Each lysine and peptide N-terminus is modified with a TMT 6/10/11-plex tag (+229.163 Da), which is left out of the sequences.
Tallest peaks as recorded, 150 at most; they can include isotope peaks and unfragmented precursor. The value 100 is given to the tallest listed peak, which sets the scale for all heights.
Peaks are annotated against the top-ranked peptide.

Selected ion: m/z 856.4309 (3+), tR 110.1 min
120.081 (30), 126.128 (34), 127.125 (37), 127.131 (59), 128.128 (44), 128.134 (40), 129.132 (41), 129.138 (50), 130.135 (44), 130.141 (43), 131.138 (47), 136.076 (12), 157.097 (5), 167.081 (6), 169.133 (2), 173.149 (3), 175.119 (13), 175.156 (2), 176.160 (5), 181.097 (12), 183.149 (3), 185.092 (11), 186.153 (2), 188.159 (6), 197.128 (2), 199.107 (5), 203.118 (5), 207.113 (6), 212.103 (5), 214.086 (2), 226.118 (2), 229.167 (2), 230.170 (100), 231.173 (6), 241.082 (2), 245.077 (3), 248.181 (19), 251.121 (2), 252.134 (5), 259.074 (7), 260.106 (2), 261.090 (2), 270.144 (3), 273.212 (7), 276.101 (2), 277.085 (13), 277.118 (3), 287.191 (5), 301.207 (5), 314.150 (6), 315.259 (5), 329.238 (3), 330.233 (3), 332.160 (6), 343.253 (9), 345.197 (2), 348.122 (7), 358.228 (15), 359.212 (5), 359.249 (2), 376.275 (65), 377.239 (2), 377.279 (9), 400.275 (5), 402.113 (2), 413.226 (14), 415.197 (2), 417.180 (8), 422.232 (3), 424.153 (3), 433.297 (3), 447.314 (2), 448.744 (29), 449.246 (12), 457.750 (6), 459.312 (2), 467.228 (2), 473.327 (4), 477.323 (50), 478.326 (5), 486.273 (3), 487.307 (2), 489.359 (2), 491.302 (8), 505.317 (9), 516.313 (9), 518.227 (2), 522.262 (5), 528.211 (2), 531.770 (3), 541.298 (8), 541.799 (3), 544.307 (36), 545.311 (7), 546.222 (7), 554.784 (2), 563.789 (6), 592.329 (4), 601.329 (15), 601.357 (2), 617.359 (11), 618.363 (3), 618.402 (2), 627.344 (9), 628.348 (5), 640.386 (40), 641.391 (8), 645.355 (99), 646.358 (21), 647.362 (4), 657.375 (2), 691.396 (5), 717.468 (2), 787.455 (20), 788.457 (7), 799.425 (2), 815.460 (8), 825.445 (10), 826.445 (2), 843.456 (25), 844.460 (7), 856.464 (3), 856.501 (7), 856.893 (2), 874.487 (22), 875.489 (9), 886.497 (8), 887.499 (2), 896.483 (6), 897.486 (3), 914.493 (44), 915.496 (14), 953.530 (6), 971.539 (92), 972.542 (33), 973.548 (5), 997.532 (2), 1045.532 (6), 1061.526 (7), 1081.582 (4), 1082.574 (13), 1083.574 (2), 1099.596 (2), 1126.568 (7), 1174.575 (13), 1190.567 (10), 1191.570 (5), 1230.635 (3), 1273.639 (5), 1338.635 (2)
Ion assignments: 376.275 [y_1 +K], 477.323 [y_2 +T], 640.386 [y_3 +Y], 787.455 [y_4 +F], 874.487 [y_5 +S], 971.539 [y_6 +P], 486.273 [y_6(2+)], 1099.596 [y_7 +Q], 1230.635 [y_8 +M], 287.191 [b_1 +G], 358.228 [b_2 +A], 544.307 [b_3 +W], 645.355 [b_4 +T], 843.456 [b_6 +PT], 914.493 [b_7 +A], 1061.526 [b_8 +M(ox)], 1190.567 [b_9 +E], 359.249 [y_1-17], 459.312 [y_2-18], 953.530 [y_6-18], 1081.582 [y_7-18], 1082.574 [y_7-17], 541.298 [y_7-18(2+)], 627.344 [b_4-18], 825.445 [b_6-18], 896.483 [b_7-18], 997.532 [b_8-64], 1126.568 [b_9-64], 1273.639 [b_10-64], 330.233 [a_2], 516.313 [a_3], 617.359 [a_4], 815.460 [a_6], 886.497 [a_7], 157.097 [internal PS-28], 167.081 [internal PS-18], 181.097 [internal TP-18], 185.092 [internal PS], 199.107 [internal TP], 226.118 [internal QP], 252.134 [internal PTA-18], 259.074 [internal M(ox)E-18], 260.106 [internal MQ], 270.144 [internal PTA], 277.085 [internal M(ox)E], 277.118 [internal EF], 314.150 [internal PSF-18], 332.160 [internal PSF], 348.122 [internal AM(ox)E], 417.180 [internal PTAM(ox)], 424.153 [internal M(ox)EF], 546.222 [internal PTAM(ox)E], 120.081 [immonium F], 136.076 [immonium Y], 230.170 [intact tag], 126.128 [reporter ion], 127.125 [reporter ion], 127.131 [reporter ion], 128.128 [reporter ion], 128.134 [reporter ion], 129.132 [reporter ion], 129.138 [reporter ion], 130.135 [reporter ion], 130.141 [reporter ion], 131.138 [reporter ion], 231.173 [intact tag 13C], 377.279 [y_1 13C], 478.326 [y_2 13C], 541.799 [y_7-18(2+) 13C], 545.311 [b_3 13C], 618.363 [a_4 13C], 628.348 [b_4-18 13C], 641.391 [y_3 13C], 646.358 [b_4 13C], 647.362 [b_4 13C2], 788.457 [y_4 13C], 826.445 [b_6-18 13C], 844.460 [b_6 13C], 875.489 [y_5 13C], 887.499 [a_7 13C], 897.486 [b_7-18 13C], 915.496 [b_7 13C], 972.542 [y_6 13C], 973.548 [y_6 13C2], 1083.574 [y_7-17 13C], 1191.570 [b_9 13C]
First choice: GAWTPTAM(ox)EFMQPSFYTK
Conf.: 60%
Next best: GAWTPTAMEFM(ox)QPSFYTK (confidence 40%)
Neutral mass: 2566.271 Da

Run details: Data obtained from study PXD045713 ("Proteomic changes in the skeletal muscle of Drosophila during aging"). Sample organism: Drosophila melanogaster. Sample conditions: run type: fraction series; strain: w1118; material: thorax (skeletal muscle), male; mixed conditions: age 1 week and 8 weeks; fraction: 9. Proteolytic enzyme: trypsin. Spectra were recorded on Orbitrap Fusion using HCD fragmentation.